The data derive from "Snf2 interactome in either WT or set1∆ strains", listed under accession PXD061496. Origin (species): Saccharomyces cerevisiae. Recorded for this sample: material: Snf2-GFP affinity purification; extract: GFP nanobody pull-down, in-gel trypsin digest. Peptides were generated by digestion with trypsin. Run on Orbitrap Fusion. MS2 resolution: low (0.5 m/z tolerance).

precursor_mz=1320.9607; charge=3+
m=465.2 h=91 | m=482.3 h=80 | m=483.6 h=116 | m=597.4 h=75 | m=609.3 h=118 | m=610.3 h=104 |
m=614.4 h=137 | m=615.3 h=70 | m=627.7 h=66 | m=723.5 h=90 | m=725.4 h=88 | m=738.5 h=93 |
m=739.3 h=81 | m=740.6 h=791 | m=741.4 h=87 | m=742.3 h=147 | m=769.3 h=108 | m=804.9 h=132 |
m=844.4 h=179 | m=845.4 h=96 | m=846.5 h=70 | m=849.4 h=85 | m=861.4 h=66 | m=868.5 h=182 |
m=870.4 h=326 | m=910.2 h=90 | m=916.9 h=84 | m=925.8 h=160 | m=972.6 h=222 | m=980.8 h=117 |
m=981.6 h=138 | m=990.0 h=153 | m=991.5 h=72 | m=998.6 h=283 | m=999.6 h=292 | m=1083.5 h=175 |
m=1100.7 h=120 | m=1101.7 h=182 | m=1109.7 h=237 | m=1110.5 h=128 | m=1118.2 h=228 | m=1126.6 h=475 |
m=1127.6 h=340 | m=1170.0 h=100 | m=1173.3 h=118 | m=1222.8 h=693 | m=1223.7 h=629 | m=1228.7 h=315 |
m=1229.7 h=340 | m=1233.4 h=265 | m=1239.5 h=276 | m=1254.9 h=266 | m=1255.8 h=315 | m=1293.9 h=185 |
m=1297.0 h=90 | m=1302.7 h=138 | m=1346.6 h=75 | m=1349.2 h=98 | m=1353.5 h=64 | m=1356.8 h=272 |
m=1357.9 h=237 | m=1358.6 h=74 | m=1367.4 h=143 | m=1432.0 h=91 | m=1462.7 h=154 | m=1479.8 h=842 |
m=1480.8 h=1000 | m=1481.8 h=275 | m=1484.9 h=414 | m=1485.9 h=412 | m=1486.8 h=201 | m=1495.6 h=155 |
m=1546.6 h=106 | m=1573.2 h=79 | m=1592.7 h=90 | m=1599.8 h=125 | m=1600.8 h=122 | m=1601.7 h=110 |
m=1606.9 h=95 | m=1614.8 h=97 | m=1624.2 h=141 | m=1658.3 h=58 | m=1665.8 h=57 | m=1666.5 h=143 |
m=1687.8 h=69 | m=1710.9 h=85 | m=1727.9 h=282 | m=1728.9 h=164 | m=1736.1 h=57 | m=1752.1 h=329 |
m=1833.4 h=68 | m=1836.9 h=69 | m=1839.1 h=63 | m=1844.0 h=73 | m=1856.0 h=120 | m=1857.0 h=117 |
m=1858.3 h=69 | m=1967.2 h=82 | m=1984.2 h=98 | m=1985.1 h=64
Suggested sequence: FQALQQQQQQQQN[Deamidated]QQQQNQQPQQQQQQQQNPK (0.20) / FQALQQQQQQQ[Deamidated]QNQQQQNQQPQQQQQQQQNPK (0.20) / FQALQQQQQ[Deamidated]QQQNQQQQNQQPQQQQQQQQNPK (0.15) / FQALQQQQQQ[Deamidated]QQNQQQQNQQPQQQQQQQQNPK (0.15) / another sequence or form (0.30)
The fragments leave the site open.
Precursor neutral mass: 3959.860 Da
Matched peaks under the best match:
mz,ion
1479.8,y12
740.6,y12²⁺
1126.6,y9
1484.9,b12
1485.9,b12 M+1
1127.6,y9 M+1
870.4,y7
1228.7,b10
998.6,y8
1727.9,b14
1239.5,y20²⁺
1356.8,b11
1357.9,b11 M+1
972.6,b8
844.4,b7
1728.9,b14 M+1
925.8,y15²⁺
1495.6,y24²⁺
1367.4,y22²⁺
981.6,y8-NH3
614.4,y5
1599.8,b13
1600.8,b13 M+1
1856.0,b15
1100.7,b9
1857.0,b15 M+1
1546.6,b25²⁺
845.4,b7 M+1
725.4,y6-NH3
1710.9,b14-NH3
597.4,y5-NH3
615.3,y5 M+1
1687.8,y27²⁺
1839.1,b15-NH3
1736.1,y14